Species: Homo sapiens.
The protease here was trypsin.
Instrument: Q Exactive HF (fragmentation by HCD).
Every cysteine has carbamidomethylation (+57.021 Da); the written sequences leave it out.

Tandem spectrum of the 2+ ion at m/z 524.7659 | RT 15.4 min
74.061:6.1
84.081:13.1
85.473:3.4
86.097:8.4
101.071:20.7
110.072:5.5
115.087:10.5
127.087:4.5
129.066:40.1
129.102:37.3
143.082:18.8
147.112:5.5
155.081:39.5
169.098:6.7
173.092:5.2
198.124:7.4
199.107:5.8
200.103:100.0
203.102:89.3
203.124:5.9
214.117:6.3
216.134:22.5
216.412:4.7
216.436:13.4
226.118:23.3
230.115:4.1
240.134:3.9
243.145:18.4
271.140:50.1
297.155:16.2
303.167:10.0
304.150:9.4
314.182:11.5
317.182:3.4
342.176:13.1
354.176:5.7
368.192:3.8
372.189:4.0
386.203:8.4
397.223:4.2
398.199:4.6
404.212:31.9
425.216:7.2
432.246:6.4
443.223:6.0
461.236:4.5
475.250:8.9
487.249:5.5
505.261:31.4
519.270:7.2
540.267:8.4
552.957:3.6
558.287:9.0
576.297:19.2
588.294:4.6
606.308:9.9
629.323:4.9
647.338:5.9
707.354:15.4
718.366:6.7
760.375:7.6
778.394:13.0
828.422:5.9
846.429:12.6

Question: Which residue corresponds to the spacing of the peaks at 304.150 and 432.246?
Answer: The spacing of 128.096 matches lysine (K), whose residue mass is 128.095.

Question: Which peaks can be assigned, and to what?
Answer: 74.061 Imm-T, 84.081 Imm-K-NH3, 101.071 a2+, 115.087 AA-CO internal, 129.066 b2+, 143.082 AA internal, 155.081 AT-H2O internal, 173.092 AT internal, 198.124 SK-H2O internal, 199.107 TP internal, 200.103 b3+, 203.102 y2+, 214.117 AAA internal, 216.134 SK internal, 243.145 a4+, 271.140 b4+, 303.167 SSK internal, 304.150 y3+, 314.182 a5+, 317.182 SKT internal, 342.176 b5+, 404.212 TSSK internal, 425.216 y9++, 432.246 y4+, 443.223 b6+, 487.249 y11-H2O++, 588.294 y6-H2O+, 606.308 y6+, 707.354 y7+, 760.375 y8-H2O+, 778.394 y8+, 828.422 b10-H2O+, 846.429 b10+

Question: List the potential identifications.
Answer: GAAAATSSKTPS
Confidence: 0.99

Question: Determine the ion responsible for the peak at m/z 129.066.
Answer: m/z 129.066, ion b2+, the first 2 residues (GA), charge 1+.

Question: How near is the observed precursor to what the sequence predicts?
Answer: Error in ppm: -2.3 (calculated m/z 524.7671).

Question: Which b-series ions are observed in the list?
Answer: b2, b3, b4, b5, b6 and b10.